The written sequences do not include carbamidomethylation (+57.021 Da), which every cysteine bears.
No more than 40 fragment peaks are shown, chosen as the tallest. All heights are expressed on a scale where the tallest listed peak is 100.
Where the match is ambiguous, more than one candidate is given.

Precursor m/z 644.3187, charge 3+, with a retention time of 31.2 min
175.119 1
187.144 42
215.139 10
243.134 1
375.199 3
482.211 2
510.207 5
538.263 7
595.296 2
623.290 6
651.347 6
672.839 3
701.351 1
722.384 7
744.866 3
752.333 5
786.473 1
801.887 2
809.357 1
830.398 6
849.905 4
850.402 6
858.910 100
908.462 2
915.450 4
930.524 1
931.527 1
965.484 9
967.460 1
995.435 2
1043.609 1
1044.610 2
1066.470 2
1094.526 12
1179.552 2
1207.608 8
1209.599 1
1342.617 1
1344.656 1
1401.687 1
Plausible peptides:
1) TLGGNSGHIEGWALYAER (99%)
Elemental formula: C85H127N25O27 | Monoisotopic mass: 1929.9333 Da | Precursor error: +0.5 ppm | Explained intensity: 87% | Bonds covered: 16 of 17 | Protein's organism: Ferrimicrobium acidiphilum | Measured neutral mass: 1929.934 Da
Annotation:
175.12,y1+
187.14,a2+
215.14,b2+
243.13,internal IE
375.20,y3+
538.26,y4+
651.35,y5+
672.84,y11++
701.35,y12++
722.38,y6+
744.87,y13++
801.89,y14++
830.40,y15++
849.91,y16-H2O++
850.40,y16-NH3++
858.91,y16++
908.46,y7+
915.45,y17++
965.48,y8+
1094.53,y9+
1207.61,y10+
1401.69,y12+

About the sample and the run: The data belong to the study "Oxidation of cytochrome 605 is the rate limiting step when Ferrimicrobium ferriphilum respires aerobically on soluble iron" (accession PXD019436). This one is from Ferrimicrobium acidiphilum DSM 19497. Sample details: strain: DSM 19497; material: cells. Protease used: trypsin. Instrument: Orbitrap Fusion; fragmentation: HCD.